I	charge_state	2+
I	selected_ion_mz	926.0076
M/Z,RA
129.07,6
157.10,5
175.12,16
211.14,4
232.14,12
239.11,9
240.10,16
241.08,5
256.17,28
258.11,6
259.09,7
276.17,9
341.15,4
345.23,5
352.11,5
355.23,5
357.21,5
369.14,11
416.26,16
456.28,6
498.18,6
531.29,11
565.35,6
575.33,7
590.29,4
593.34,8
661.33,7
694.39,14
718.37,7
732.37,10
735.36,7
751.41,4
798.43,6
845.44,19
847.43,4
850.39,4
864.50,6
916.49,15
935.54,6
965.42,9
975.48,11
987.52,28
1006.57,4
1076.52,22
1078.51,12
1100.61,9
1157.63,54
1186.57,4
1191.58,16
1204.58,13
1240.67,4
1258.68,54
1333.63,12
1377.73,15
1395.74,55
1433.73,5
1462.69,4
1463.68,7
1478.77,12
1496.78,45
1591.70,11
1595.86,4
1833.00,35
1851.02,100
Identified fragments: y1 (175.12); y5 (590.29); y6 (661.33); y7 (732.37); y8 (845.44); y9 (916.49); y10 (987.52); y11 (1100.61); y12 (1157.63); y13 (1258.68); y14 (1395.74); y15 (1496.78); y16 (1595.86); y16++ (798.43); b2 (157.10); b3 (256.17); b4 (355.23); b5 (456.28); b6 (593.34); b7 (694.39); b8 (751.41); b9 (864.50); b10 (935.54); b11 (1006.57); y13-H2O (1240.67); y14-H2O (1377.73); y15-H2O (1478.77); b6-H2O (575.33); a6 (565.35); prec (1851.02); TH internal (239.11)
Candidate peptides:
* GVVVTHTGLAALAASQAER | high
Modifications: none
Chemical formula: C79H135N25O26
Calculated mass: 1850.0010 Da
Precursor error: -0.2 ppm
Bond coverage: 14 of 18
Organism: Streptomyces rimosus
Stretches of unproven order: G1-V2, S15-E18

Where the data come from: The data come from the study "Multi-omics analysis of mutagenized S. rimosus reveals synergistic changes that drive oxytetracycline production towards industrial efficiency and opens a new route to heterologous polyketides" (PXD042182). Sample species: Streptomyces rimosus subsp. rimosus. Recorded for this sample: material: cells. Cleaved with trypsin. The peptides were measured on Q Exactive HF. Processing: isotope clusters collapsed and converted to charge 1; other peaks left as measured.